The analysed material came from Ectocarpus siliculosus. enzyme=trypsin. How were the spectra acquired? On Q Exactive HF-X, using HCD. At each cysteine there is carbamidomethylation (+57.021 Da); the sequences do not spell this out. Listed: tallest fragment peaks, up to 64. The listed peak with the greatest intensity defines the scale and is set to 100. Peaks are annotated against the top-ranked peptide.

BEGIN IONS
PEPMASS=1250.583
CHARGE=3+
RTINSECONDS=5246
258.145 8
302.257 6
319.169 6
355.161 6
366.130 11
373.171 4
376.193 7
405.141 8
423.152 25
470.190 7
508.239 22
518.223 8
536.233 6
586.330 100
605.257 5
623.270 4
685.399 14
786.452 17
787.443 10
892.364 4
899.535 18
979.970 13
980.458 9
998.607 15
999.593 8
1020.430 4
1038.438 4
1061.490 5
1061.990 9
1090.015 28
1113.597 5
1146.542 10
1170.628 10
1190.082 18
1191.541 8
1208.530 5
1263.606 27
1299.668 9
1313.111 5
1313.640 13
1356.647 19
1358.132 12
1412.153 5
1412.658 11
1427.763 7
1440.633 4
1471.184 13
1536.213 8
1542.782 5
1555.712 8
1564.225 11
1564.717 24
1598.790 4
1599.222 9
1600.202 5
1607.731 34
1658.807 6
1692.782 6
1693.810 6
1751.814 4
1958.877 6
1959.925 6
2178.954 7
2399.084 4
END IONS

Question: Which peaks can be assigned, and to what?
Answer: 319.169 y3, 376.193 y4, 586.330 y6, 685.399 y7, 786.452 y8, 899.535 y9, 998.607 y10, 1170.628 y12, 1299.668 y13, 1427.763 y14, 1542.782 y15, 979.970 y19^2+, 1061.490 y20^2+, 1090.015 y21^2+, 1146.542 y22^2+, 1190.082 y23^2+, 1263.606 y24^2+, 1356.647 y26^2+, 1471.184 y28^2+, 1564.225 y30^2+, 1607.731 y31^2+, 1692.782 y33^2+, 366.130 b3, 423.152 b4, 536.233 b5, 623.270 b6, 1038.438 b10, 1412.153 y27-NH3^2+, 1555.712 y30-NH3^2+, 1599.222 y31-NH3^2+, 405.141 b4-H2O, 518.223 b5-H2O, 605.257 b6-H2O, 892.364 b9-H2O, 1020.430 b10-H2O, 1440.633 b14-H2O, 508.239 a5, 258.145 int(KE), 355.161 int(DKE-H2O), 373.171 int(DKE), 1061.990 y20^2+ iso1, 1412.658 y27-NH3^2+ iso1, 1564.717 y30^2+ iso1

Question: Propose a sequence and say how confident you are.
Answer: SYDGISGETQSVFSLGYGEDDDKEGDVLTVPLGSGR (99%)